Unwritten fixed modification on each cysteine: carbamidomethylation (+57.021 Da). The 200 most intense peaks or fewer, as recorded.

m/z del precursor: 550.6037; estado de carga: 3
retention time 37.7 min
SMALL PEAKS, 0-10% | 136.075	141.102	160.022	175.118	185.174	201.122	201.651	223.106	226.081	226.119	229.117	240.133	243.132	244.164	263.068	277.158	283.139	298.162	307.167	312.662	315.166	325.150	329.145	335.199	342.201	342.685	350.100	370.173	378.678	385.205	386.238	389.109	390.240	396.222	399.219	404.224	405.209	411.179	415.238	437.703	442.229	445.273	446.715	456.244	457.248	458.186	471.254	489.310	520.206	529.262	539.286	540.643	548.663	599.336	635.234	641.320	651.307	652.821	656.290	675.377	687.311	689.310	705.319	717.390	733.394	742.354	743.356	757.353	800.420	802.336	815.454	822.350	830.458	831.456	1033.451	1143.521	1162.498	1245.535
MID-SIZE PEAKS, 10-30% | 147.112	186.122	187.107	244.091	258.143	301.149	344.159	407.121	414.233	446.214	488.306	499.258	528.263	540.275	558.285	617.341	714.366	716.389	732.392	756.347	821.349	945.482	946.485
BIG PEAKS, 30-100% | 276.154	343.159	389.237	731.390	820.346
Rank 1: GKDLGSM(ox)DVNEVIEK
Confidence: very high
Modified residues: oxidation on M7
Precursor error: -5.2 ppm
Backbone bonds with an ion: 13 of 14
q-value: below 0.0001
Stretches of unproven order: G1-K2
Assignments: y1 147.112; y2 276.154; y3 389.237; y4 488.306; y5 617.341; y6 731.390; y7 830.458; y8 945.482; b2 186.122; b3 301.149; b4 414.233; b5 471.254; b6 558.285; b7 705.319; b8 820.346; b10 1033.451; b11 1162.498; y2-H2O 258.143; y5-H2O 599.336; y6-NH3 714.366; b3-H2O 283.139; b4-H2O 396.222; b6-H2O 540.275; b7-CH4SO 641.320; b7-H2O 687.311; b8-CH4SO 756.347; b8-H2O 802.336; a4 386.238; internal DL-CO 201.122; internal NE-H2O 226.081; internal DL 229.117; internal IE 243.132; internal NE 244.091; internal M(ox)D 263.068; internal VNE-H2O 325.150; internal DVN 329.145; internal EVI 342.201; internal VNE 343.159; internal SM(ox)D 350.100; internal GSM(ox)D 407.121; internal VNEV 442.229; internal NEVI 456.244; internal DVNE 458.186; y2 M+1 277.158; internal VNE M+1 344.159; y3 M+1 390.240; b4 M+1 415.238; internal NEVI M+1 457.248; y4 M+1 489.310; y6 M+1 732.392; y6 M+2 733.394; b8-CH4SO M+1 757.353; b8 M+1 821.349; b8 M+2 822.350; y7 M+1 831.456; y8 M+1 946.485

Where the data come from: The peptides result from digestion with trypsin. Instrument and fragmentation method: Orbitrap Fusion Lumos, HCD.